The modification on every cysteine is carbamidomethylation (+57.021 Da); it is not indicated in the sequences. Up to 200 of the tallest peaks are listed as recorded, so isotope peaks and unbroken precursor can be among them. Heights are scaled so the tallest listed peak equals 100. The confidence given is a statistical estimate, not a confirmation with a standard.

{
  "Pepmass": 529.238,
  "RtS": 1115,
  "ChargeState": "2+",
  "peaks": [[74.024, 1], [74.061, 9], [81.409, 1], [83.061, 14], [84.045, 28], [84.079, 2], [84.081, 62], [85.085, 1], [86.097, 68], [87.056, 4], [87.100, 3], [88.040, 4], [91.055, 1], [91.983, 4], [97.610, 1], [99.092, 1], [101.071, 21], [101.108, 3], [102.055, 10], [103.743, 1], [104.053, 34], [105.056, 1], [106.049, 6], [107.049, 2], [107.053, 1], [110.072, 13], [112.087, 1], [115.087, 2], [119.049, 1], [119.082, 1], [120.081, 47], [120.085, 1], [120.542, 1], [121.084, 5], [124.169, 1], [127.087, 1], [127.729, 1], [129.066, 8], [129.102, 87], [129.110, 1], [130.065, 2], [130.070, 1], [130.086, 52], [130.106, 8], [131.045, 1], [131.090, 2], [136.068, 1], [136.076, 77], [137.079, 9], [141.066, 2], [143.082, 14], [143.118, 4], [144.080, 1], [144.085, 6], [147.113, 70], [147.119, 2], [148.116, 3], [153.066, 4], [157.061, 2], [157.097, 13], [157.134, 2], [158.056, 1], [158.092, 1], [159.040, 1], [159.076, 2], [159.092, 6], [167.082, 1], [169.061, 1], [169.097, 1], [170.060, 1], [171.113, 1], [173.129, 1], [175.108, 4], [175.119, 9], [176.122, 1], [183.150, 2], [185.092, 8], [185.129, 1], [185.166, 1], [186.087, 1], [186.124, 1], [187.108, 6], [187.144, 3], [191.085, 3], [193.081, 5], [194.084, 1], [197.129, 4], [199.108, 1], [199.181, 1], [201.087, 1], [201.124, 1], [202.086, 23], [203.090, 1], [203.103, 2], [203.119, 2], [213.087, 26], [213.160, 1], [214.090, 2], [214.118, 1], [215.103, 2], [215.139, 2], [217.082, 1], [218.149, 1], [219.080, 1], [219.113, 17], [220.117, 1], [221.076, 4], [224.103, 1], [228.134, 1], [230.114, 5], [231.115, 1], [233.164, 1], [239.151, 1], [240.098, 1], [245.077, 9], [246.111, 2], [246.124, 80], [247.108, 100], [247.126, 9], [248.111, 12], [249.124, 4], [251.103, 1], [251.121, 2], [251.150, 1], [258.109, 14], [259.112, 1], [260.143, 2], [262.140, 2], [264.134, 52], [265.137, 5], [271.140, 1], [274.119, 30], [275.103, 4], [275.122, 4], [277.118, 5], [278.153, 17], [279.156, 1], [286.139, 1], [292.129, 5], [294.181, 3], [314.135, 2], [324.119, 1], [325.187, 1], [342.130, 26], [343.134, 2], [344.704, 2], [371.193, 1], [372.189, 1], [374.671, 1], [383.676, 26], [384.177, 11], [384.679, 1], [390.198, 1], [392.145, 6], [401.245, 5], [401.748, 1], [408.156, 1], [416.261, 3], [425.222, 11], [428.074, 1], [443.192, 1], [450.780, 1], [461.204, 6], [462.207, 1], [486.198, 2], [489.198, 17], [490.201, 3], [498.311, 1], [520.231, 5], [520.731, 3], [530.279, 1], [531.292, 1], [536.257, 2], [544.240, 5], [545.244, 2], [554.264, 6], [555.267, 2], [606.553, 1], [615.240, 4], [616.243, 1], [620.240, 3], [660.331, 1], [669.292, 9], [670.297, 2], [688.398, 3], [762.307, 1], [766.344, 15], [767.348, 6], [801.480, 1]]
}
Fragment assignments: 147.113 is y1, 278.153 is y2, 425.222 is y3, 554.264 is y4, 669.292 is y5, 766.344 is y6, 383.676 is y6^2, 292.129 is b2, 129.102 is y1-H2O, 130.086 is y1-NH3, 260.143 is y2-H2O, 536.257 is y4-H2O, 374.671 is y6-H2O^2, 274.119 is b2-H2O, 275.103 is b2-NH3, 486.198 is b4-H2O, 615.240 is b5-H2O, 762.307 is b6-H2O, 101.071 is a1, 264.134 is a2, 520.231 is prec-H2O^2, 324.119 is PDE-H2O internal, 342.130 is PDE internal, 392.145 is DEF internal, 408.156 is EFM internal, 489.198 is PDEF internal, 620.240 is PDEFM internal, 84.045 is immonium E-H2O, 84.081 is immonium K-NH3, 88.040 is immonium D, 101.108 is immonium K, 102.055 is immonium E, 104.053 is immonium M, 120.081 is immonium F, 136.076 is immonium Y, 85.085 is immonium K-NH3 13C, 105.056 is immonium M 13C, 121.084 is immonium F 13C, 131.090 is y1-NH3 13C, 137.079 is immonium Y 13C, 148.116 is y1 13C, 265.137 is a2 13C, 275.122 is b2-H2O 13C, 279.156 is y2 13C, 343.134 is PDE internal 13C, 384.177 is y6^2 13C, 384.679 is y6^2 13C2, 490.201 is PDEF internal 13C, 520.731 is prec-H2O^2 13C, 555.267 is y4 13C, 616.243 is b5-H2O 13C, 670.297 is y5 13C, 767.348 is y6 13C
Top candidate: QYPDEFMK (secure, 99%)
Modifications: none | Molecular formula: C48H68N10O15S | Bonds covered: 6 of 7 | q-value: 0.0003

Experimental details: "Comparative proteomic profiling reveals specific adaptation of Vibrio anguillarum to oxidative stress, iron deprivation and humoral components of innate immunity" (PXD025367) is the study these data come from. The origin of the sample is Vibrio anguillarum. Digestion: trypsin. Instrument used: Q Exactive. Fragmentation used: HCD.